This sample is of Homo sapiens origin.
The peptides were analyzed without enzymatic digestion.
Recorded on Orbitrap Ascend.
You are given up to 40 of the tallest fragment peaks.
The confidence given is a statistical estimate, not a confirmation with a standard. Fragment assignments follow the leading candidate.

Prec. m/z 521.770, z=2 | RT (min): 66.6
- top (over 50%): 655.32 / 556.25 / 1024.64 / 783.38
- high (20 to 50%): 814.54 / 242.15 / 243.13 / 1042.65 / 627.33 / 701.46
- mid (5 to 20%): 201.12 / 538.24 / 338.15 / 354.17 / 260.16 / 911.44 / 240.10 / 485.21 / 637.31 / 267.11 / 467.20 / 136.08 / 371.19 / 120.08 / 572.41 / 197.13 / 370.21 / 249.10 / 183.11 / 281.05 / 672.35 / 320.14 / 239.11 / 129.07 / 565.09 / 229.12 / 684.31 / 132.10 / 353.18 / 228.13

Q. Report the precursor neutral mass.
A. From (m/z − 1.00728) × 2 we get 1041.525 Da.

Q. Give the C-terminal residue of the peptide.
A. Leucine or isoleucine (L/I)

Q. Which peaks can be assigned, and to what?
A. 132.10 -> y1 +L | 260.16 -> y2 +Q | 267.11 -> b2 +EH | 338.15 -> b3 +A | 485.21 -> b4 +F | 556.25 -> b5 +A | 655.32 -> b6 +V | 783.38 -> b7 +Q | 911.44 -> b8 +Q | 242.15 -> y2-H2O | 243.13 -> y2-NH3 | 370.21 -> y3-H2O | 371.19 -> y3-NH3 | 249.10 -> b2-H2O | 320.14 -> b3-H2O | 467.20 -> b4-H2O | 538.24 -> b5-H2O | 637.31 -> b6-H2O | 239.11 -> a2 | 627.33 -> a6 | 228.13 -> internal VQ | 120.08 -> F immonium

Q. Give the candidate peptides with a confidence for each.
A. EHAFAVQQL
Match probability: 99%